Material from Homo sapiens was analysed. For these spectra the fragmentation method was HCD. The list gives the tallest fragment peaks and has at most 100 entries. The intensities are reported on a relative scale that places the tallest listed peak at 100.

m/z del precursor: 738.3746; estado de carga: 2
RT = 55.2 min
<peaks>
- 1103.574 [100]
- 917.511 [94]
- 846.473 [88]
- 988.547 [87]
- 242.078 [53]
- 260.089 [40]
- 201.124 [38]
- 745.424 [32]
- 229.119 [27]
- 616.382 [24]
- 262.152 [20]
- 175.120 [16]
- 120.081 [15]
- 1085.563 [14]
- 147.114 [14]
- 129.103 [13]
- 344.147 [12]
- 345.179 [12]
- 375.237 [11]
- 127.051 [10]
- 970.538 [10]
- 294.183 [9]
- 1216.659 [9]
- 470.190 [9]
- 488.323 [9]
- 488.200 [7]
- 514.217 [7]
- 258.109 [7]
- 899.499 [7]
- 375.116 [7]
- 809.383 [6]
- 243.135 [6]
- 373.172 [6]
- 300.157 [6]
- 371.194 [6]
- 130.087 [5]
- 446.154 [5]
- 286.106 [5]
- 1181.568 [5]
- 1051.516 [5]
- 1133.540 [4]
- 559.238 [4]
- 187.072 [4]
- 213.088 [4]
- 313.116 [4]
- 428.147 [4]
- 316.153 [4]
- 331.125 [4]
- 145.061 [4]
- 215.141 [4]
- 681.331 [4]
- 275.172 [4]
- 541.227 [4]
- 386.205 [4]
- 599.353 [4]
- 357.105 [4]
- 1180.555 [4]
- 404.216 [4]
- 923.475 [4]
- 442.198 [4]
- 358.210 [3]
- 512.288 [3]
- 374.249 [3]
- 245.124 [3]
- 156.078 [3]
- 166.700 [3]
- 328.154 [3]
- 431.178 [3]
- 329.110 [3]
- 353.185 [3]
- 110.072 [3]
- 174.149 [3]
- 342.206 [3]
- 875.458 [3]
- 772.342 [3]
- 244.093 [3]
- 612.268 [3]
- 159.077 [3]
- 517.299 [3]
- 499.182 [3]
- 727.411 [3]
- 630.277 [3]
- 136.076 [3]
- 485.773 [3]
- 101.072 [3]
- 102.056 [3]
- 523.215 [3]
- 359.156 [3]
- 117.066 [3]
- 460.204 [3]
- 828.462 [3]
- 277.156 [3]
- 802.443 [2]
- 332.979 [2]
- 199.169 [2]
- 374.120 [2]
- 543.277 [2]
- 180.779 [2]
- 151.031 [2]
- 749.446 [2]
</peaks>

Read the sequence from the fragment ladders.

The neutral mass calculated from the precursor m/z 738.3746 and charge 2+ is 1474.735 Da.

y series, C-terminal residue first, counted from water plus a proton (19.018):
y1 175.120: +156.102 = R
y2 262.152: +87.032 = S
y3 375.237: +113.085 = L/I
y4 488.323: +113.086 = L/I
y5 616.382: +128.059 = Q
y6 745.424: +129.042 = perhaps E
y7 846.473: +101.049 = T
y8 917.511: +71.038 = A
y9 988.547: +71.036 = A
y10 1103.574: +115.027 = D
y11 1216.659: +113.085 = L/I
Interval from the last y ion to the full peptide (MH+): 259.08 = perhaps C(+57.02) + V, or M + Q (order unknown)

Reading the b ions from the N-terminus, with a proton (1.007) as the start:
b2 145.061: +144.054 = perhaps G + S (order unknown)
b3 260.089: +115.028 = D
b4 373.172: +113.083 = L/I
b5 488.200: +115.028 = D
b6 559.238: +71.038 = A
b7 630.277: +71.039 = A

What the steps support is (144.054 Da)DLDAAT(129.042 Da)QLLSR; they leave the rest open. Leu and Ile weigh the same, so both are written L.

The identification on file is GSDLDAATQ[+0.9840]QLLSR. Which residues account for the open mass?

The gap of 144.054 is GS, calculated 144.053.
The gap of 129.042 is Q[+0.9840], calculated 129.043.
The whole peptide comes to 1474.726 Da, against 1474.735 measured.

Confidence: very high, 99%
Peak labels:
175.120,y1
262.152,y2
375.237,y3
488.323,y4
616.382,y5
745.424,y6
846.473,y7
917.511,y8
988.547,y9
1103.574,y10
1216.659,y11
145.061,b2
260.089,b3
373.172,b4
488.200,b5
559.238,b6
630.277,b7
245.124,y2-NH3
358.210,y3-NH3
599.353,y5-NH3
727.411,y6-H2O
828.462,y7-H2O
899.499,y8-H2O
970.538,y9-H2O
485.773,y9-H2O++
1085.563,y10-H2O
127.051,b2-H2O
242.078,b3-H2O
470.190,b5-H2O
541.227,b6-H2O
612.268,b7-H2O
117.066,a2
345.179,a4
460.204,a5
159.077,int DA-CO
187.072,int DA
201.124,int LS
229.119,int DL
258.109,int Q[+0.9840]Q
300.157,int LDA
316.153,int SDL
344.147,int DLD
359.156,int TQ[+0.9840]Q
371.194,int Q[+0.9840]QL
431.178,int SDLD
101.072,immonium Q